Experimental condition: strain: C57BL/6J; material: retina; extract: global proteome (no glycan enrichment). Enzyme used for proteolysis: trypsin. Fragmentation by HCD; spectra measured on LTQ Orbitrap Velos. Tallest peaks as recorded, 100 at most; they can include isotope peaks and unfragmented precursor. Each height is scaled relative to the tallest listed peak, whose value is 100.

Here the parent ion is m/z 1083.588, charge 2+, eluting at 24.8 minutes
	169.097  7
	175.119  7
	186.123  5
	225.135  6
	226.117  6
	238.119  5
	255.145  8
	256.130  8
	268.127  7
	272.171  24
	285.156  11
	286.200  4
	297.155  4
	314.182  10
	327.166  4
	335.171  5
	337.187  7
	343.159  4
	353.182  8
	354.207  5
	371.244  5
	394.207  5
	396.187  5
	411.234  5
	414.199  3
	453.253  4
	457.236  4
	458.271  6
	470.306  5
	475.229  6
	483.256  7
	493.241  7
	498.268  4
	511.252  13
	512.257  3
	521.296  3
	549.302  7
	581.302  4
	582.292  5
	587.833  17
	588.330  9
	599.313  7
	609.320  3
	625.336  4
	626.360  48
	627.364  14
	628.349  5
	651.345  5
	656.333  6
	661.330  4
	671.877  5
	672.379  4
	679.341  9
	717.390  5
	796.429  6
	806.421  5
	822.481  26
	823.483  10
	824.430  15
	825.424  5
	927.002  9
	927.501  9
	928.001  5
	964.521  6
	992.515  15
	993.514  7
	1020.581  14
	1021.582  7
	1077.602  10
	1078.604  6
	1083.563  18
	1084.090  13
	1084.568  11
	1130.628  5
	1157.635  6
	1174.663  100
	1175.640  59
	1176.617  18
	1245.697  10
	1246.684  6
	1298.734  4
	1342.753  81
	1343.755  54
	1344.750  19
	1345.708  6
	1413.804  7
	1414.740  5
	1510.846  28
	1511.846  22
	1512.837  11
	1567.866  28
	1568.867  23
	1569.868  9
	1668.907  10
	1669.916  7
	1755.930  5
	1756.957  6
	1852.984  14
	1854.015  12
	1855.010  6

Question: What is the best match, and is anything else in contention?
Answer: GKGAPSTGPAPAPGPTPVPASVPR
Confidence: confident

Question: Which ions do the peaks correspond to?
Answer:
- b2-17, 169.097
- y1, 175.119
- b2, 186.123
- b3-18, 225.135
- b3-17, 226.117
- int(APS-18), 238.119
- y2-17, 255.145
- int(APS), 256.130
- y2, 272.171
- b4-17, 297.155
- b4, 314.182
- int(TGPA), 327.166
- int(PAPA), 337.187
- int(PSTG), 343.159
- int(PGPT), 353.182
- y3-17, 354.207
- y3, 371.244
- b5-17, 394.207
- b5, 411.234
- y4, 458.271
- b6, 498.268
- int(PSTGPA), 511.252
- int(PSTGPA) isotope, 512.257
- int(PGPTPV), 549.302
- b7-18, 581.302
- b7-17, 582.292
- y12^2+, 587.833
- y12^2+ isotope, 588.330
- b7, 599.313
- y6, 626.360
- y6 isotope, 627.364
- b8, 656.333
- y14^2+, 671.877
- y14^2+ isotope, 672.379
- a10, 796.429
- b10-18, 806.421
- y8, 822.481
- y8 isotope, 823.483
- b10, 824.430
- y20^2+, 927.002
- y20^2+ isotope, 927.501
- y20^2+ 2nd isotope, 928.001
- a12, 964.521
- b12, 992.515
- b12 isotope, 993.514
- y10, 1020.581
- y10 isotope, 1021.582
- y11, 1077.602
- y11 isotope, 1078.604
- y12-17, 1157.635
- y12, 1174.663
- y13, 1245.697
- y14, 1342.753
- y14 isotope, 1343.755
- y14 2nd isotope, 1344.750
- y15, 1413.804
- y16, 1510.846
- y16 isotope, 1511.846
- y16 2nd isotope, 1512.837
- y17, 1567.866
- y17 isotope, 1568.867
- y17 2nd isotope, 1569.868
- y18, 1668.907
- y18 isotope, 1669.916
- y19, 1755.930
- y20, 1852.984

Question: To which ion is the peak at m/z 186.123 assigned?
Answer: It is b2 at m/z 186.123: the first 2 residues (GK), charge 1+.